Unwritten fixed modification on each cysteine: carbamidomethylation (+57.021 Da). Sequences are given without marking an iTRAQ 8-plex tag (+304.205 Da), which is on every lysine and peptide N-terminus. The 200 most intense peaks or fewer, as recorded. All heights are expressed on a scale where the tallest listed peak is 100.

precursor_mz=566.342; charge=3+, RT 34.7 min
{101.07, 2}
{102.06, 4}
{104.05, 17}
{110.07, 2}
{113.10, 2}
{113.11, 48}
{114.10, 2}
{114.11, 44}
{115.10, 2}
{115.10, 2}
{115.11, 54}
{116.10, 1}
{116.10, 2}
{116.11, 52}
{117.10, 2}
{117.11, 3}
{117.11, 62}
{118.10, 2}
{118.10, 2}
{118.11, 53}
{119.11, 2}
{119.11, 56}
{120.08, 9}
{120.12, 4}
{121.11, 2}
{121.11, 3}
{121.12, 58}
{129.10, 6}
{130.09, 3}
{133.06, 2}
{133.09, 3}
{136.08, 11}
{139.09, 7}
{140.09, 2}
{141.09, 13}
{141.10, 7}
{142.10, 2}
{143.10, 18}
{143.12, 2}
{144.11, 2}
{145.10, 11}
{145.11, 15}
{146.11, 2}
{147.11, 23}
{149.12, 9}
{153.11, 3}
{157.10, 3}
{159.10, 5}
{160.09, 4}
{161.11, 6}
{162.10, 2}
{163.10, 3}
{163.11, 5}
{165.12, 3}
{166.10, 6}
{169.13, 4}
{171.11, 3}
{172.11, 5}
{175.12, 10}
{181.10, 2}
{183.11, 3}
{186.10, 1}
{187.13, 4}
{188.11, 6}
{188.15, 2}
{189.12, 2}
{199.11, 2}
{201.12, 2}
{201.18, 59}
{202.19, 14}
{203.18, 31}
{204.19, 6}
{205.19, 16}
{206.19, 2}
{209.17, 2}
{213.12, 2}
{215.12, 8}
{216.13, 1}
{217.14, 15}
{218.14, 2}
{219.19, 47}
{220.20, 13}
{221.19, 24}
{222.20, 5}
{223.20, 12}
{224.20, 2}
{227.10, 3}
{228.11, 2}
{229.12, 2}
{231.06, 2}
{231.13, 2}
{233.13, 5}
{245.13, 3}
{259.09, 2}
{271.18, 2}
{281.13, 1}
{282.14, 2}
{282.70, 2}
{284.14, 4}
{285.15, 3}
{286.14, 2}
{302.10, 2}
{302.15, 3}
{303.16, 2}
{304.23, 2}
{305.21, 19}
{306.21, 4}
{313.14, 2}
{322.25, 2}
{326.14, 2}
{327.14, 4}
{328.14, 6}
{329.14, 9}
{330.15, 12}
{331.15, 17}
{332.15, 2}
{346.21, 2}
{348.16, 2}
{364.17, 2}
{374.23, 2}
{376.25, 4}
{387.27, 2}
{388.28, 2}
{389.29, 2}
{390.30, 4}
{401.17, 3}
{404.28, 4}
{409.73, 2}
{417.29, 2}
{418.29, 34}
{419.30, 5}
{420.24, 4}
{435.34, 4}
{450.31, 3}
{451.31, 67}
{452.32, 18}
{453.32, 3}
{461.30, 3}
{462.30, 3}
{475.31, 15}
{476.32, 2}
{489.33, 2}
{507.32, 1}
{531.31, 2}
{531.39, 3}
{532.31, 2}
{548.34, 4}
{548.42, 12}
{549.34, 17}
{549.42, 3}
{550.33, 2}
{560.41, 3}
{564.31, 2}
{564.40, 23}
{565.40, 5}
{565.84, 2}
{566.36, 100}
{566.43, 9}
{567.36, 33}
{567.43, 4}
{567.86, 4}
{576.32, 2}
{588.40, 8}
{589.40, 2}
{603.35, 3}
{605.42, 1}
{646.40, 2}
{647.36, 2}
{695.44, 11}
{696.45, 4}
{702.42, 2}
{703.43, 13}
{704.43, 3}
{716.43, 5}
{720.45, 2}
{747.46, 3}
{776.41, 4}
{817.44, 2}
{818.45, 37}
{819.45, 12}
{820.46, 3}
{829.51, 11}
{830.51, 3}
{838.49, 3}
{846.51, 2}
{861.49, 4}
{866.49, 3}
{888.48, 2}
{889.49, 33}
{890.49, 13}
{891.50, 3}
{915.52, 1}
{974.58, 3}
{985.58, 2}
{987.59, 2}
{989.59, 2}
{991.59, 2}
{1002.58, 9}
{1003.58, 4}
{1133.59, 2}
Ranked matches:
1. LGLDDAIMIK (99%)
PTMs: only the fixed ones
Matched intensity: 48%
Bond coverage: 9 of 9
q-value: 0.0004
Source protein: Probable nicotinate-nucleotide pyrophosphorylase [carboxylating] (nadC, B0JWJ7)
Organism: Microcystis aeruginosa
Precursor neutral mass: 1696.004 Da
Order not shown by the fragments: none
Fragment matches: Imm-M 104.05 | reporter 113.11 | reporter 114.10 | reporter 114.11 | reporter 115.11 | reporter 116.10 | reporter 116.11 | reporter 117.10 | reporter 117.11 | reporter 117.11 | reporter 118.10 | reporter 118.11 | reporter 119.11 | reporter 119.11 | reporter 120.12 | reporter 121.11 | reporter 121.11 | reporter 121.12 | y2 2+ 282.70 | cleaved tag 305.21 | cleaved tag iso1 306.21 | a1 390.30 | b1 418.29 | b1 iso1 419.30 | y1 451.31 | y1 iso1 452.32 | y1 iso2 453.32 | b2 475.31 | b2 iso1 476.32 | a3 560.41 | y2 564.40 | y2 iso1 565.40 | b3 588.40 | b3 iso1 589.40 | y8-NH3 2+ 603.35 | y3 695.44 | y3 iso1 696.45 | b4 703.43 | b4 iso1 704.43 | b5 818.45 | b5 iso1 819.45 | b5 iso2 820.46 | a6 861.49 | b6 889.49 | b6 iso1 890.49 | b6 iso2 891.50 | a7 974.58 | b7 1002.58 | b7 iso1 1003.58

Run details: The biological source of the sample is Microcystis aeruginosa. Protease: trypsin. MS instrument: Q Exactive HF | fragmentation: HCD.